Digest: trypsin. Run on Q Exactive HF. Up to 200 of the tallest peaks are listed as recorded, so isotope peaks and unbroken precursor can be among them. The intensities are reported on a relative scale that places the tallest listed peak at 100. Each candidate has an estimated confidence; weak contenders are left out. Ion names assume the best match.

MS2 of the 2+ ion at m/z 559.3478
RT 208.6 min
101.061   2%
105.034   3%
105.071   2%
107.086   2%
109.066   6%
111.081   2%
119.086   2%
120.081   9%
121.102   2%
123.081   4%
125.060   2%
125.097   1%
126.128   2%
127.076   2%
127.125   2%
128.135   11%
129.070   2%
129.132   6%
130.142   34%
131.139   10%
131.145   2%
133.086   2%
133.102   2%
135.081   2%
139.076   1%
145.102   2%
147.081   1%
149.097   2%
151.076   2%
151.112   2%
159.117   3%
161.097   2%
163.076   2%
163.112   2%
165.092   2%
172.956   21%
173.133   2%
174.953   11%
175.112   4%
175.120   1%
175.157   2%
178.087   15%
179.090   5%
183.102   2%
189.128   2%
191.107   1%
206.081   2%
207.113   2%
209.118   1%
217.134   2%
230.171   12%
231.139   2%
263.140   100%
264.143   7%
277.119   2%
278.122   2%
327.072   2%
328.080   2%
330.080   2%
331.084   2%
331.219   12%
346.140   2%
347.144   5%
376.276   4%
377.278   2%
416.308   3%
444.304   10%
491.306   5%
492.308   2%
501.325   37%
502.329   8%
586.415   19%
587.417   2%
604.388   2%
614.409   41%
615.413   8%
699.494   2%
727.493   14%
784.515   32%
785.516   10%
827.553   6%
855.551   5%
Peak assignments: y2 = 263.140 | b1 = 331.219 | b2 = 444.304 | b3 = 501.325 | b4 = 614.409 | b5 = 727.493 | b6 = 784.515 | b7 = 855.551 | a2 = 416.308 | a4 = 586.415 | a5 = 699.494 | a7 = 827.553 | imm. F = 120.081 | cleaved tag = 230.171 | reporter = 126.128 | reporter = 127.125 | reporter = 128.135 | reporter = 129.132 | reporter = 130.142 | reporter = 131.139 | reporter = 131.145 | y2 iso1 = 264.143 | b3 iso1 = 502.329 | a4 iso1 = 587.417 | b4 iso1 = 615.413 | b6 iso1 = 785.516
Suggested sequence: (tmt)-TIGIIGAPF (near certain, 99%)
Modified residues: a TMT 6/10/11-plex tag on the N-terminus; Formula: C51[13C]4H89N10[15N]O13; Share of listed intensity explained: 71%; Measured neutral mass: 1116.681 Da; Stretches of unproven order: P8-F9